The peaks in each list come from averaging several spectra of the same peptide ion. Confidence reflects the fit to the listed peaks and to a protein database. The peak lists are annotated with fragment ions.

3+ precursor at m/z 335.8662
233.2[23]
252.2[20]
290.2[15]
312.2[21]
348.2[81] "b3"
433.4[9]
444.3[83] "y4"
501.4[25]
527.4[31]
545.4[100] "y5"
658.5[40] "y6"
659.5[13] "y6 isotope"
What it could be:
* PLHLTATPR [high]
PTMs: none
Elemental formula: C45H76N14O12
Theoretical neutral mass: 1004.5767 Da

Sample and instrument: Source organism: Zea mays. Fragmentation technique: HCD. Fragment masses are of low resolution, good to about 0.5 m/z.